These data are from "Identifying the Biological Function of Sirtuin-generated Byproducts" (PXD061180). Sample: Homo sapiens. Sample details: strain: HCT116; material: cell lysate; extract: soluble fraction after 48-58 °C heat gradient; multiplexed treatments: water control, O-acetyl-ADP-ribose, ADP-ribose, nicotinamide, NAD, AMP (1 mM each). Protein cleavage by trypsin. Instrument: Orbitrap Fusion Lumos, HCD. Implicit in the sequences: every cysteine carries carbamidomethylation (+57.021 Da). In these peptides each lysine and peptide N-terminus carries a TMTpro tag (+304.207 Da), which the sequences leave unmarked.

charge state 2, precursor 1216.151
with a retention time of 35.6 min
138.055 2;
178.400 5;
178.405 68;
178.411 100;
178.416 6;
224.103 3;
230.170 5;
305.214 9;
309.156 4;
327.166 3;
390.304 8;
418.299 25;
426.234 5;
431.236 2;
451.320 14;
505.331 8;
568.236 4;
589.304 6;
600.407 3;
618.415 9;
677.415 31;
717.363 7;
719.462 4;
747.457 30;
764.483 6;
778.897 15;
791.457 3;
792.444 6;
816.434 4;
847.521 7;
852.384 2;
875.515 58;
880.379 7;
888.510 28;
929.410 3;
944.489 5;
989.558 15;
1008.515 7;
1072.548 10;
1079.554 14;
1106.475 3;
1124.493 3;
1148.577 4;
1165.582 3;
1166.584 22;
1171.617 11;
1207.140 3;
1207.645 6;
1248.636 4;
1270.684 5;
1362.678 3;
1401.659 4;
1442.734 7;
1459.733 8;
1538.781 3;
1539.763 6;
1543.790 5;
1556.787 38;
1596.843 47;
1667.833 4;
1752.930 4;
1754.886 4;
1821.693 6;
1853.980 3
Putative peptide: ISLEQPPNGSDTPNPEK
Posterior probability: 99%
Calculated monoisotopic mass: 2430.2888 Da; Explained intensity: 48%; Bonds covered: 13 of 16; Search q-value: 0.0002; Protein: Probable ATP-dependent RNA helicase DDX20 (DDX20, Q9UHI6); Location: 694-710; Precursor neutral mass: 2430.287 Da
Peaks accounted for: 305.214 is tag ion, 309.156 is int PPN, 390.304 is a1, 418.299 is b1, 451.320 is y1, 505.331 is b2, 568.236 is int PPNGSD, 600.407 is b3-H2O, 618.415 is b3, 677.415 is y3, 719.462 is a4, 747.457 is b4, 778.897 is y12++, 791.457 is y4, 847.521 is a5, 875.515 is b5, 888.510 is y5, 989.558 is y6, 1207.140 is prec-H2O++, 1207.645 is prec-NH3++, 1248.636 is y9, 1362.678 is y10, 1442.734 is b11, 1459.733 is y11, 1538.781 is y12-H2O, 1539.763 is y12-NH3, 1543.790 is b12, 1556.787 is y12, 1667.833 is y13-NH3, 1754.886 is b14
Probable co-eluting peptide: ASETVSEASPGSTASQTGVPTQVVQQVQGTQQR (3+), giving 431.236 is y3, 589.304 is y5, 717.363 is y6, 792.444 is b5, 816.434 is y7, 944.489 is y8, 1008.515 is b7, 1072.548 is y9, 1079.554 is b8, 1166.584 is b9, 1171.617 is y10, 1270.684 is y11, 1596.843 is y14, 1752.930 is y16, 1853.980 is y17